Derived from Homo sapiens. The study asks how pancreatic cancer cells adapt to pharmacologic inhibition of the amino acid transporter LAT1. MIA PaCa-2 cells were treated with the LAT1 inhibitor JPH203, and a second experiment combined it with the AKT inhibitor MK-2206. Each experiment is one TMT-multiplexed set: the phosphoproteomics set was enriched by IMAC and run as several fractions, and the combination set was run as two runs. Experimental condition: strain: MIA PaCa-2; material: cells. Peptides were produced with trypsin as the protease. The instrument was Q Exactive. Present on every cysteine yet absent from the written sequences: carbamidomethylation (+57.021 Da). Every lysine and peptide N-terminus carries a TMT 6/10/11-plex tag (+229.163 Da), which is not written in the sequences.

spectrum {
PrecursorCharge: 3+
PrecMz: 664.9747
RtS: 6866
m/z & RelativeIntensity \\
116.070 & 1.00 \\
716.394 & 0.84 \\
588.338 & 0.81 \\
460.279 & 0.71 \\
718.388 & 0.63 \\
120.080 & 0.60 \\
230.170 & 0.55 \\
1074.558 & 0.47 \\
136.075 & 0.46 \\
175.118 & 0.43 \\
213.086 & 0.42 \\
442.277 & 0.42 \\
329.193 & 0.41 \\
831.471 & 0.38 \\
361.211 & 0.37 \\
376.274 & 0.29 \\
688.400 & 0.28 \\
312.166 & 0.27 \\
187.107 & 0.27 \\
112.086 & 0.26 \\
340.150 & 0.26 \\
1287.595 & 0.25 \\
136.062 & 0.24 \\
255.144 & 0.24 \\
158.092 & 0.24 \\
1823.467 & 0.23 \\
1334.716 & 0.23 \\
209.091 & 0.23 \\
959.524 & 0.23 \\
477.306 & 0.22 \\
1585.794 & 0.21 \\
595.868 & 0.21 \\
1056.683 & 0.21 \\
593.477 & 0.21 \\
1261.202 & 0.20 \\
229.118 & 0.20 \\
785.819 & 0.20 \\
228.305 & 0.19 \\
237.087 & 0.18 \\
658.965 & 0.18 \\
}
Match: MVQQLQEDVDM[+15.9949]EDAP
Reliability: 0.90
Mods: oxidation on M11
Elemental formula: C79[13C]4H134N19[15N]O32S2
Monoisotopic mass: 1991.9019 Da
Mass error: +0.2 ppm
Bonds covered: 6 of 14
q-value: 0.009
Protein's organism: Homo sapiens
Order not fixed by the main ion series: L5-D13
Matched peaks: 116.070 is y1, 187.107 is y2, 230.170 is whole tag, 361.211 is b1, 460.279 is b2, 588.338 is b3, 658.965 is precursor-H2O+++, 688.400 is a4, 716.394 is b4